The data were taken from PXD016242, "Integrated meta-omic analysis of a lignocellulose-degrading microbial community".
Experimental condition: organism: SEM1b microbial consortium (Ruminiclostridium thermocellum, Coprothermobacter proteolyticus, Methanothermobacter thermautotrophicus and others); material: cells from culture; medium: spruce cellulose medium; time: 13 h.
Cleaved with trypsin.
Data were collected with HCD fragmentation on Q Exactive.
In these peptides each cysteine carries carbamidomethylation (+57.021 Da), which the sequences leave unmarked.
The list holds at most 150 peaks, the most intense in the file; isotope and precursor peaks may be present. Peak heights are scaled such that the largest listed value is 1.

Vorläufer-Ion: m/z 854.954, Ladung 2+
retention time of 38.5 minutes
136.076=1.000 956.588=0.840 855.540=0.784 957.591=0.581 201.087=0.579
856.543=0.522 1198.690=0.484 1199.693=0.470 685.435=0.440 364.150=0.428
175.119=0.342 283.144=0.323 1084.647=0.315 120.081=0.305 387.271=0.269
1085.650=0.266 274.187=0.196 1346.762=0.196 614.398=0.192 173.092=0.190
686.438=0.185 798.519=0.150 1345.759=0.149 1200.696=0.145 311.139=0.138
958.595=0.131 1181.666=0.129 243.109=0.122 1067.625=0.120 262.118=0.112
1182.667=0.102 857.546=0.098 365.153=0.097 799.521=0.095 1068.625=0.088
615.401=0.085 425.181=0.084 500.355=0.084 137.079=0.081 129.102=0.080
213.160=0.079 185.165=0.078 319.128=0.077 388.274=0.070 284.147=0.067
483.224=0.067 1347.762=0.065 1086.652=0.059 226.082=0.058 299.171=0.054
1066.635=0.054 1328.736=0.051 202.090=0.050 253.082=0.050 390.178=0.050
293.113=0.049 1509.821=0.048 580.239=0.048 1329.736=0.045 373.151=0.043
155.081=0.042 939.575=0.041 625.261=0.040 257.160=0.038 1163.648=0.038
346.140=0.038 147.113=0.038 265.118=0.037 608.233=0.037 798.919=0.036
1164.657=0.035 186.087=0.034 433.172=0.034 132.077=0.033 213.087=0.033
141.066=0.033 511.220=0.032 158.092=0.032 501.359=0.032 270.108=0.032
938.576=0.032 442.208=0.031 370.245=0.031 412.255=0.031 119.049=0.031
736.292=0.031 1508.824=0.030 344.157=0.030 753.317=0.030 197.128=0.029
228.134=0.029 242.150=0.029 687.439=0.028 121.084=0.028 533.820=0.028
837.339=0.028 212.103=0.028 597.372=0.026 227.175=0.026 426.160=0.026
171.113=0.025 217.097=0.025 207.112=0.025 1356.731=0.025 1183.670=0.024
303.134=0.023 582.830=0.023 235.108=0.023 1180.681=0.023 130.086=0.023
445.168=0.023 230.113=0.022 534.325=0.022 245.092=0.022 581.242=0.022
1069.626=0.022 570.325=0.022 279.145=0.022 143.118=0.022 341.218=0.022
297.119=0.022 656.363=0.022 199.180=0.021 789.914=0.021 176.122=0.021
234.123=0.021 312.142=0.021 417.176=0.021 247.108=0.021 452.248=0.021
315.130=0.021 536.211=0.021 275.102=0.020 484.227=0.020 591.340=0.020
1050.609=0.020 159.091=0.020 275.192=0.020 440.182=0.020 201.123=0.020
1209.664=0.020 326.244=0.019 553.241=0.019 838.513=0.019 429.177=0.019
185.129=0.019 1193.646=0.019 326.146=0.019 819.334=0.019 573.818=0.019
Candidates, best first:
* AEYFNQTGLANIIVR, probability 0.99
Monoisotopic mass: 1707.8944 Da
Intensity explained: 80%
Bond coverage: 12 of 14
Neutral mass: 1707.893 Da
Order not shown by the fragments: A1-E2, T7-G8
Explained peaks:
120.081 → imm F
121.084 → imm F+i
136.076 → imm Y
137.079 → imm Y+i
143.118 → int(GL-28)
158.092 → y1-17
171.113 → int(GL)
173.092 → a2
175.119 → y1
176.122 → y1+i
185.129 → int(LA)
185.165 → int(IV-28)
186.087 → int(AN)
199.180 → int(II-28)
201.087 → b2
202.090 → b2+i
212.103 → int(QT-18)
213.160 → int(IV)
227.175 → int(II)
228.134 → int(NI)
230.113 → int(QT)
234.123 → int(FN-28)
242.150 → int(GLA)
243.109 → int(NQ)
257.160 → y2-17
262.118 → int(FN)
265.118 → int(EY-28)
274.187 → y2
275.102 → int(EY-18)
275.192 → y2+i
283.144 → int(YF-28)
284.147 → int(YF-28)+i
293.113 → int(EY)
299.171 → int(LAN)
311.139 → int(YF)
312.142 → int(YF)+i
326.146 → int(NQT-18)
326.244 → int(IIV)
341.218 → int(NII)
344.157 → int(NQT)
346.140 → b3-18
364.150 → b3
365.153 → b3+i
370.245 → y3-17
387.271 → y3
388.274 → y3+i
390.178 → int(FNQ)
412.255 → int(LANI)
425.181 → int(YFN)
440.182 → int(EYF)
483.224 → a4
484.227 → a4+i
500.355 → y4
501.359 → y4+i
511.220 → b4
533.820 → y10-18^2
534.325 → y10-18^2+i
553.241 → int(YFNQ)
591.340 → y11-17^2
597.372 → y5-17
608.233 → b5-17
614.398 → y5
615.401 → y5+i
625.261 → b5
685.435 → y6
686.438 → y6+i
687.439 → y6+2i
736.292 → b6-17
753.317 → b6
798.519 → y7
799.521 → y7+i
837.339 → b7-17
838.513 → y8-17
938.576 → y9-18
956.588 → y9
957.591 → y9+i
958.595 → y9+2i
1066.635 → y10-18
1067.625 → y10-17
1068.625 → y10-17+i
1069.626 → y10-17+2i
1084.647 → y10
1085.650 → y10+i
1086.652 → y10+2i
1180.681 → y11-18
1181.666 → y11-17
1182.667 → y11-17+i
1183.670 → y11-17+2i
1198.690 → y11
1199.693 → y11+i
1200.696 → y11+2i
1328.736 → y12-17
1329.736 → y12-17+i
1345.759 → y12
1346.762 → y12+i
1347.762 → y12+2i
1508.824 → y13
1509.821 → y13+i